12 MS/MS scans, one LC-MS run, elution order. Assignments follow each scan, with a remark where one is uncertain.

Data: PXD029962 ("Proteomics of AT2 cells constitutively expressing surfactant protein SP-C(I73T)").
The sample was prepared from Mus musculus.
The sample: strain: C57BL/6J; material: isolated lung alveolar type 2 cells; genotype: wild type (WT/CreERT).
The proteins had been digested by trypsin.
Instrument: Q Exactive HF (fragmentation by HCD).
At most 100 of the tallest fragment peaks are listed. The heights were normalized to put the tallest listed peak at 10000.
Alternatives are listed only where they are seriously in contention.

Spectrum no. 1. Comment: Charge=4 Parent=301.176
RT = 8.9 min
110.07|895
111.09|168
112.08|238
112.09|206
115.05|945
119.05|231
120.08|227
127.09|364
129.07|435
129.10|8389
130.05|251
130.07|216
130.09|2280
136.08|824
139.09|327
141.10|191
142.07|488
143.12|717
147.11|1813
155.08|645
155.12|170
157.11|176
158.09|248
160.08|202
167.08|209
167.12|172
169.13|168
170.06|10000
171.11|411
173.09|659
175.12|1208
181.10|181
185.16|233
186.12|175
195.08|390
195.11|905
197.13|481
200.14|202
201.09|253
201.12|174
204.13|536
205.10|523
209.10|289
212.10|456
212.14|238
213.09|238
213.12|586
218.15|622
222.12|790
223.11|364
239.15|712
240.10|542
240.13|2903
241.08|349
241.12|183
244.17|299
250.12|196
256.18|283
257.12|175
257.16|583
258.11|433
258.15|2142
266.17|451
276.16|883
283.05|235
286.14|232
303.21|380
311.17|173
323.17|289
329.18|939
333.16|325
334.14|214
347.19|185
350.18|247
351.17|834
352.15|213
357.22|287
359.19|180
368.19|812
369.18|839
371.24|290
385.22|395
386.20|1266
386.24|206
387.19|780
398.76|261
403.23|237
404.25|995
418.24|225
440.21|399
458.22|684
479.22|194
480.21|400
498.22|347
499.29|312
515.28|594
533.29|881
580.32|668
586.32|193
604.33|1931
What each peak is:
y1 +K 147.11
y2 +E 276.16
y3 +K 404.25
y4 +E 533.29
y5 +A 604.33
b2 +KQ 257.16
b3 +E 386.20
b4 +I 499.29
y1-18 129.10
y1-17 130.09
y2-18 258.15
y3-18 386.24
y4-18 515.28
y5-18 586.32
b2-18 239.15
b2-17 240.13
b3-18 368.19
b3-17 369.18
internal AEK-18 311.17
internal AEK 329.18
internal EKE 387.19
internal AEKE 458.22
Candidate: KQEIVAEKEK
Reliability: high
Other possibilities: none found

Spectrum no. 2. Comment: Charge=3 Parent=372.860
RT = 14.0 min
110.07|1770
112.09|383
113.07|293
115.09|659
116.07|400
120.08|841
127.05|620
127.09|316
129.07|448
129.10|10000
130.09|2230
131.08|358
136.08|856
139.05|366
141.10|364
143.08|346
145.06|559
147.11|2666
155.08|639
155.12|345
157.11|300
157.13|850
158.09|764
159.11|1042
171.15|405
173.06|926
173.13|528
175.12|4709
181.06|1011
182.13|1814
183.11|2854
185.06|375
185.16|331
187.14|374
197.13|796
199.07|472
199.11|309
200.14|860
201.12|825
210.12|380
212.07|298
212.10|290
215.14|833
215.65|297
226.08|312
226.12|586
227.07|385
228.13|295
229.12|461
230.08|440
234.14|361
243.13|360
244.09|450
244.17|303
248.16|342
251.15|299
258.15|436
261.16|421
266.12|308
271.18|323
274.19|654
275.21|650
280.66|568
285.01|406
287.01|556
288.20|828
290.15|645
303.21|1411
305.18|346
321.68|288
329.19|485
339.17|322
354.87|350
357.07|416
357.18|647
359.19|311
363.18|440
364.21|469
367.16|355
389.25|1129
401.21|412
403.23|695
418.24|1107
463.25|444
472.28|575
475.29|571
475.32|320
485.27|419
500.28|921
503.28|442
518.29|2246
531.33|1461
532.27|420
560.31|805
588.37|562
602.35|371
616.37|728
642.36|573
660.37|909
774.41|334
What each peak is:
y1 +K 147.11
y2 +R 303.21
y3 +D 418.24
y4 +L 531.33
y5 +E 660.37
y6 +N 774.41
b2 +ID 229.12
y1-18 129.10
y1-17 130.09
y3-17 401.21
y5-18 642.36
y5-18^2 321.68
a2 201.12
a3 258.15
Imm-R-17 112.09
Candidate: IDGGNELDRK
Reliability: high
Other possibilities: none found

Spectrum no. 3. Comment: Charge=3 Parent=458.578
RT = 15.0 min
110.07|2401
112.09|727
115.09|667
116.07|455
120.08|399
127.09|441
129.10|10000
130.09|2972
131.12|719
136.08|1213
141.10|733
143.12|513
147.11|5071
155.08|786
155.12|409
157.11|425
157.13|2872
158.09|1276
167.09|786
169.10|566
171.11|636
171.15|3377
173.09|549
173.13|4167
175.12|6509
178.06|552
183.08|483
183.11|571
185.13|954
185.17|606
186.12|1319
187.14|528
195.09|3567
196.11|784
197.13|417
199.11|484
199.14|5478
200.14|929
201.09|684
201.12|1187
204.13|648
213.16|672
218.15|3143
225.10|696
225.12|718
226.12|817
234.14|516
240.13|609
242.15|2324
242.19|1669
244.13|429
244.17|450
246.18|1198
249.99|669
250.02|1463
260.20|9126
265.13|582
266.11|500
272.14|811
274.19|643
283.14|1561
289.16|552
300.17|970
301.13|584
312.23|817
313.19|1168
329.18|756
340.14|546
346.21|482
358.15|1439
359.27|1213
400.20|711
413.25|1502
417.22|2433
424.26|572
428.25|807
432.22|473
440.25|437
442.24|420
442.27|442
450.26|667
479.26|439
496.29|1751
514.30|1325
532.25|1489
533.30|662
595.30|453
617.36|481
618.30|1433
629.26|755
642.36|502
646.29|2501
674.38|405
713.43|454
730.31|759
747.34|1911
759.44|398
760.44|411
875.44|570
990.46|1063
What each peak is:
y1 +R 175.12
y3 +QE 432.22
y4 +W 618.30
y5 +E 747.34
y6 +K 875.44
y7 +D 990.46
y9^2 +AK 595.30
b2 +AL 185.13
y1-18 157.11
y1-17 158.09
y5-17 730.31
a2 157.13
Imm-R-17 112.09
Candidate: ALAKDKEWQER
Reliability: fairly high
Other possibilities: none found

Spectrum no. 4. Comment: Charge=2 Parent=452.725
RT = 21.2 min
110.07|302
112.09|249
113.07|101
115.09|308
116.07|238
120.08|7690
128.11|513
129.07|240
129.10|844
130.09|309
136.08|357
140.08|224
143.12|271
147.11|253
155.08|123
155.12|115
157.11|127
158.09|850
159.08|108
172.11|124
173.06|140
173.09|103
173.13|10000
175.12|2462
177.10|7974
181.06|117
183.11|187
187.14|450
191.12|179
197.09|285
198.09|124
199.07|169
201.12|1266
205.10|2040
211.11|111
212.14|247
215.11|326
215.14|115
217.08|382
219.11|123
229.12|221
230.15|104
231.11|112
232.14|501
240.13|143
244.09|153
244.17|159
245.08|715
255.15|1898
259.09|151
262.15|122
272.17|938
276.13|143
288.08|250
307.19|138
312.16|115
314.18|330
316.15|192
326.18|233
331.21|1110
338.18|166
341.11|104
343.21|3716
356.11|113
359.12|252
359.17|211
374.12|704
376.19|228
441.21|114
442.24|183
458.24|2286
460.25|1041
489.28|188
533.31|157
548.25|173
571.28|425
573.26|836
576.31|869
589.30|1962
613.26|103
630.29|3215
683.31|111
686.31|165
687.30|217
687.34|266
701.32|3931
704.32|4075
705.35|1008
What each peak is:
y1 +R 175.12
y2 +G 232.14
y3 +V 331.21
y4 +E 460.25
y5 +E 589.30
y6 +D 704.32
b2 +SL 201.12
b3 +D 316.15
y1-18 157.11
y1-17 158.09
y2-17 215.11
y3-17 314.18
y4-18 442.24
y5-18 571.28
y6-18 686.31
y6-17 687.30
b2-18 183.11
a2 173.13
internal DEE-18 356.11
internal DEE 374.12
Imm-R-17 112.09
Candidate: SLDEEVGR
Reliability: high
Other possibilities: none found
Looks chimeric with: SLESINSR/2 at m/z 453.24, with y2 262.15, y3 376.19, y4 489.28, y5 576.31, y6 705.35

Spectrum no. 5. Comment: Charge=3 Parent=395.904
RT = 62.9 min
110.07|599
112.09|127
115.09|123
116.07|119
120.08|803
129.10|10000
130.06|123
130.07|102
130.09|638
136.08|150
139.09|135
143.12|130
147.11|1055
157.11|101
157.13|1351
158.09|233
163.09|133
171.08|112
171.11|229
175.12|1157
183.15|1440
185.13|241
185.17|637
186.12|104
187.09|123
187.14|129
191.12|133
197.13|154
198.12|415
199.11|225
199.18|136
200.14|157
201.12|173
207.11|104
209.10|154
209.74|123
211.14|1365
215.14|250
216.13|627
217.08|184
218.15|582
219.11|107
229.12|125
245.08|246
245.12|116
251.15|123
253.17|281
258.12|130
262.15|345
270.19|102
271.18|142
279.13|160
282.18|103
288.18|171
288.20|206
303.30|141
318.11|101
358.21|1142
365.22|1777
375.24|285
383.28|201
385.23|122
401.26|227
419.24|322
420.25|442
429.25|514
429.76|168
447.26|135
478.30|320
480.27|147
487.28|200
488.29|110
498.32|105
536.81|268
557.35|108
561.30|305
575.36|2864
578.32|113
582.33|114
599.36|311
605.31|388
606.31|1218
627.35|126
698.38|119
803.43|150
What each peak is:
y1 +R 175.12
y2 +S 262.15
y3 +L 375.24
y5 +GE 561.30
y7 +LE 803.43
y8^2 +R 480.27
y9^2 +L 536.81
b3 +LLR 383.28
y1-18 157.11
y1-17 158.09
y2-17 245.12
y3-17 358.21
a2 199.18
Imm-R-17 112.09
Candidate: LLRLEGELSR
Reliability: fairly high
Other possibilities: none found

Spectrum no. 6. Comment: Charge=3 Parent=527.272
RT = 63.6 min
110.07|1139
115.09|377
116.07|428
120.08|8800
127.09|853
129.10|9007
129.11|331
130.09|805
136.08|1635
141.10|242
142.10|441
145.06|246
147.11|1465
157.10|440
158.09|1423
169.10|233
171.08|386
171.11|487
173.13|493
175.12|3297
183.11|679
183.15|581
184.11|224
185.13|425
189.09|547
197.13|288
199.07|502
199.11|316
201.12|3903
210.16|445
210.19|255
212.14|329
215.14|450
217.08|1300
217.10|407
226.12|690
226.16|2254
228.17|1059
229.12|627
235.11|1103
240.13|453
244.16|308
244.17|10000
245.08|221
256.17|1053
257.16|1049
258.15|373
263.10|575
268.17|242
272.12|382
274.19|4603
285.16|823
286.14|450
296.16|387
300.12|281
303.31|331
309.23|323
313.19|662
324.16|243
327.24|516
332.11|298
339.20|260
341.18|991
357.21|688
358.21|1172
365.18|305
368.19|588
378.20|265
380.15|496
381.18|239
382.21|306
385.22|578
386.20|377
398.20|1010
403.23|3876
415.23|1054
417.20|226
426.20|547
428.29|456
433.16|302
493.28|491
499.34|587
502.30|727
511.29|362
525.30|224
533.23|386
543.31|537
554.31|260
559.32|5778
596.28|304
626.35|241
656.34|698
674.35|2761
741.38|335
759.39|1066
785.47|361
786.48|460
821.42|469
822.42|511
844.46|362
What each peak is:
y1 +R 175.12
y2 +V 274.19
y3 +E 403.23
y4 +V 502.30
y5 +G 559.32
y6 +D 674.35
y7 +F 821.42
b2 +VK 228.17
b3 +V 327.24
b4 +T 428.29
b5 +D 543.31
b7 +TD 759.39
y1-17 158.09
y2-17 257.16
y3-18 385.22
y3-17 386.20
y6-18 656.34
b2-18 210.16
b3-18 309.23
b5-18 525.30
b6-18 626.35
b7-18 741.38
internal DGV 272.12
internal GVE 286.14
internal DTD 332.11
internal VTDT 417.20
internal TDTD 433.16
Imm-F 120.08
Candidate: VKVTDTDFDGVEVR
Reliability: high
Other possibilities: none found

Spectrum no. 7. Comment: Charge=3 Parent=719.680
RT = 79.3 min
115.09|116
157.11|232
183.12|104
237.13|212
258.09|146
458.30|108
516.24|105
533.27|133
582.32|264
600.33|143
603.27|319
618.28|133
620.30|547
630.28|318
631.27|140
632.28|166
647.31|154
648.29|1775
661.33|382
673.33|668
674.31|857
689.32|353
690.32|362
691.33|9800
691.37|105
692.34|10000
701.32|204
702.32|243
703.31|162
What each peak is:
a2 115.09
Candidate: AASADSTTEGTPTDGFTVLSTK
Reliability: low
Other possibilities: RPDFASSGQWEVYTQSNGK (very low)
Different peptides fit this precursor.

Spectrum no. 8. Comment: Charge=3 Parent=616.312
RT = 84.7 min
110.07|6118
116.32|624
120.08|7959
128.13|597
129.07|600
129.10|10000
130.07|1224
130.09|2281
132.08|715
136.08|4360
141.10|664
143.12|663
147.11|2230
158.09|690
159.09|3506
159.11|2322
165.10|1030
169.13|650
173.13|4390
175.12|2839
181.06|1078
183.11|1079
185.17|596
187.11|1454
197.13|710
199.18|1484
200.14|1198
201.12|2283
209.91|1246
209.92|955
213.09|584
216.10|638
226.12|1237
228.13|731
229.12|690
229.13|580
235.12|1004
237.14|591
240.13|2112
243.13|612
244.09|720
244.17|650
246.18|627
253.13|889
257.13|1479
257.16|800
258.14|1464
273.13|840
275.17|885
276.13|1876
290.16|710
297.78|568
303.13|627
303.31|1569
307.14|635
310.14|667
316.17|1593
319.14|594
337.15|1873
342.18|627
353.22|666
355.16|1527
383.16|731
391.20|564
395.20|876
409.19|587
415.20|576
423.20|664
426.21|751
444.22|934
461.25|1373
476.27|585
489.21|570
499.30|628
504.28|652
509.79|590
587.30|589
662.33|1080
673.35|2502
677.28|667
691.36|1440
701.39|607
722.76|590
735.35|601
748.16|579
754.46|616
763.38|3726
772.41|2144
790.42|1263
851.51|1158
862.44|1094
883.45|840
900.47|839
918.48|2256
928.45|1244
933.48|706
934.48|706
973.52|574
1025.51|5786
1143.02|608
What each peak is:
y1 +K 147.11
y2 +Q 275.17
y3 +W 461.25
y5 +SN 662.33
y6 +T 763.38
y7 +V 862.44
y8 +A 933.48
b2 +EK 258.14
b3 +W 444.22
y1-18 129.10
y1-17 130.09
y2-18 257.16
b2-18 240.13
b3-18 426.21
Imm-W 159.09
y8 13C 934.48
Candidate: EKWENLNAVTSNWQK
Reliability: high
Other possibilities: none found

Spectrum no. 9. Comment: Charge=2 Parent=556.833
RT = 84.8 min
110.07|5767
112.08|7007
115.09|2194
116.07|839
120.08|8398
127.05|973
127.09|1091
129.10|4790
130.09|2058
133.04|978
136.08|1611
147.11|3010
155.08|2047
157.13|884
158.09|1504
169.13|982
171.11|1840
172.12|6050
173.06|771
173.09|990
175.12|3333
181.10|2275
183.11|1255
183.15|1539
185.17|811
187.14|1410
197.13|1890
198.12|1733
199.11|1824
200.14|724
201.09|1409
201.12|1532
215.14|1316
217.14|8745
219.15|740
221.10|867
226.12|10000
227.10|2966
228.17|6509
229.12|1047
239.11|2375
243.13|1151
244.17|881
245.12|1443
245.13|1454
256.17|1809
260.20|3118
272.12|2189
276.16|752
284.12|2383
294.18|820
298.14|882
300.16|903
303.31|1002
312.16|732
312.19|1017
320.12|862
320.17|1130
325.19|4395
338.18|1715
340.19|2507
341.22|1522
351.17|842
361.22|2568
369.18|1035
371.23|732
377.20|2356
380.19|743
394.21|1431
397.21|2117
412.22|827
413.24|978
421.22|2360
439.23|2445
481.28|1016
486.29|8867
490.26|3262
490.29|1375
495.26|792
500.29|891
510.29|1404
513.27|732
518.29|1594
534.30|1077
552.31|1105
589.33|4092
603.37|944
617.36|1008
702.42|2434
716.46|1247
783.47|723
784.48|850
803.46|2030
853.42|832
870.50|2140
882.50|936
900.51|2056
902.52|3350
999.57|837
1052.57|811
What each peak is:
y1 +K 147.11
y2 +E 276.16
y3 +T 377.20
y4 +I 490.29
y5 +L 603.37
y6 +L 716.46
y8 +GE 902.52
y9 +P 999.57
y9^2 500.29
b4 397.21
b5 +L 510.29
y1-18 129.10
y1-17 130.09
a2 183.15
Candidate: LPGELLITEK
Reliability: fairly high
Other possibilities: none found

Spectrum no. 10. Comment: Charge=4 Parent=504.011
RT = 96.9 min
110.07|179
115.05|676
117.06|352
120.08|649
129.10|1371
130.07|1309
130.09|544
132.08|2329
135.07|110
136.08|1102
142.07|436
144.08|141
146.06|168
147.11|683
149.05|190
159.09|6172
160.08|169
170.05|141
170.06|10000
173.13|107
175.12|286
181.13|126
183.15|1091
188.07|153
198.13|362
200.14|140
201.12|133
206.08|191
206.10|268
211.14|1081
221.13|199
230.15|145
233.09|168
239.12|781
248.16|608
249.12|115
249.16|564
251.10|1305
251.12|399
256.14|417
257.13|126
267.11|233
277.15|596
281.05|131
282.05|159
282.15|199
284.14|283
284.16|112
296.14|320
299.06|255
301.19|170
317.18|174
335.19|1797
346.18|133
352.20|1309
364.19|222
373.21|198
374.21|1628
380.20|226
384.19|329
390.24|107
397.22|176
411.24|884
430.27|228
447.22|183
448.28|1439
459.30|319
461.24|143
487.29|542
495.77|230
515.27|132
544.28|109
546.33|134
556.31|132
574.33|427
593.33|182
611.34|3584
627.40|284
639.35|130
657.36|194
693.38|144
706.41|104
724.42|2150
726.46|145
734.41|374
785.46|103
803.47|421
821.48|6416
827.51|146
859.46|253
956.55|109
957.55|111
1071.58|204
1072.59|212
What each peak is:
y1 +K 147.11
y3 +PG 301.19
y6 +GRL 627.40
y7 +V 726.46
y8 +T 827.51
y9 +E 956.55
y10 +D 1071.58
y1-18 129.10
y1-17 130.09
y3-17 284.16
y16-17^2 859.46
a2 251.10
Imm-F 120.08
Imm-Y 136.08
y9 13C 957.55
y10 13C 1072.59
Candidate: DYMFSGLKDETVGRLPGK
Reliability: fairly high
Other possibilities: none found
Looks chimeric with: WPLYLSTK/2 at m/z 504.28, with y2 248.16, b2 284.14, y3 335.19, b3 397.22, y4 448.28, y5 611.34, y6 724.42, y7 821.48

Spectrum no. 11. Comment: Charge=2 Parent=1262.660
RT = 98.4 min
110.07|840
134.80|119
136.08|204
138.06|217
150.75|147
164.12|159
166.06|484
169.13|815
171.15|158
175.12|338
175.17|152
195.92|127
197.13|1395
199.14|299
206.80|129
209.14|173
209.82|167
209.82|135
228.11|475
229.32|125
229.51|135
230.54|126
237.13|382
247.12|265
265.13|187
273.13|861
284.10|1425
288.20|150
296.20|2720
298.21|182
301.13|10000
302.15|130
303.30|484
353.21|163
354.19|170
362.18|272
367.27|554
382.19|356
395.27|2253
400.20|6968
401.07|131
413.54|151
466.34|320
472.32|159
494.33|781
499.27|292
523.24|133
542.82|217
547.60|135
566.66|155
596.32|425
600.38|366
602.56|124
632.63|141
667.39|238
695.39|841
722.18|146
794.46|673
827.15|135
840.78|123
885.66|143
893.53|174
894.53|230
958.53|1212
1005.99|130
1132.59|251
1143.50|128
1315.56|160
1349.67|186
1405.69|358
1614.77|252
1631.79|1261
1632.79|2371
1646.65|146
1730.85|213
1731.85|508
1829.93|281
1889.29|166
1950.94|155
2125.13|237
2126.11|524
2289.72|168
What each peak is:
y1 +R 175.12
y2 +L 288.20
y4 +AI 472.32
y5 +Q 600.38
y8 +TQE 958.53
y13 1405.69
y15 +PE 1631.79
y16 +V 1730.85
y17 +V 1829.93
y20 +PVV 2125.13
b2 +YH 301.13
b3 +V 400.20
b5 +PV 596.32
b6 +V 695.39
b7 +V 794.46
b8 +V 893.53
y15-17 1614.77
b3-18 382.19
a2 273.13
a6 667.39
internal VP-28 169.13
internal VV-28 171.15
internal VP 197.13
internal VV 199.14
internal HV-28 209.14
internal HV 237.13
internal VPV 296.20
internal VVV 298.21
internal VPVV 395.27
internal PVVVV 494.33
Imm-H 110.07
Imm-Y 136.08
y15 13C 1632.79
Candidate: YHVPVVVVPEGSTSDTQEQAILR
Reliability: high
Other possibilities: none found

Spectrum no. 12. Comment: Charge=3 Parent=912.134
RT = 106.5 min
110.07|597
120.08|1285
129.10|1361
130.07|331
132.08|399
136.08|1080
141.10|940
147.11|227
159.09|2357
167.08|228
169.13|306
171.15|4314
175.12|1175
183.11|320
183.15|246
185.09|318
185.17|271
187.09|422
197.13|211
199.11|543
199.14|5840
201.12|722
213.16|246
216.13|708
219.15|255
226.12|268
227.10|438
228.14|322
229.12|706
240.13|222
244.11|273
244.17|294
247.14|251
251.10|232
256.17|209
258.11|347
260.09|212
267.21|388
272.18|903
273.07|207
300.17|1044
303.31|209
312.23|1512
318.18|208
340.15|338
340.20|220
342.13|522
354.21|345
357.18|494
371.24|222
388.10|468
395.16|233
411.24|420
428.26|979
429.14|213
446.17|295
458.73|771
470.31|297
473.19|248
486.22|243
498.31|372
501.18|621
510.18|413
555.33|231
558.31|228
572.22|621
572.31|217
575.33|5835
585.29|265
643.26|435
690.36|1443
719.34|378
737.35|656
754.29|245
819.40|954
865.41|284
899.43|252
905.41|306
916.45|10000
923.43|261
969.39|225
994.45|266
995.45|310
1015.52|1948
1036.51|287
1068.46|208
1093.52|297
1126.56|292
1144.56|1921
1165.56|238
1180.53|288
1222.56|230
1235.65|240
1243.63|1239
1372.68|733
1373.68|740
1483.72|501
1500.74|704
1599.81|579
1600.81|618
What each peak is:
y1 +R 175.12
y3 +PV 371.24
y4 +G 428.26
y5 +F 575.33
y6 +D 690.36
y7 +E 819.40
y8 +P 916.45
y8^2 458.73
y9 +V 1015.52
y10 +E 1144.56
y11 +V 1243.63
y12 +E 1372.68
y13 +Q 1500.74
y14 +V 1599.81
b2 +VV 199.14
b3 +L 312.23
b4 +W 498.31
b5 +G 555.33
y3-17 354.21
y4-17 411.24
y5-17 558.31
y8-17 899.43
y10-18 1126.56
y13-17 1483.72
a2 171.15
a4 470.31
internal VP-28 169.13
internal VL-28 185.17
internal VP 197.13
internal PE-28 199.11
internal EV-28 201.12
internal VL 213.16
internal SK 216.13
internal PE 227.10
internal VQ 228.14
internal EV 229.12
internal WG 244.11
internal YS 251.10
internal QE 258.11
internal GSD 260.09
internal LW-28 272.18
internal LW 300.17
internal PED 342.13
internal VQE 357.18
internal WGSD 446.17
internal QEVE 486.22
Imm-F 120.08
Imm-Y 136.08
Imm-W 159.09
y12 13C 1373.68
y14 13C 1600.81
Candidate: VVLWGSDYSKVQEVEVPEDFGPVR
Reliability: high
Other possibilities: none found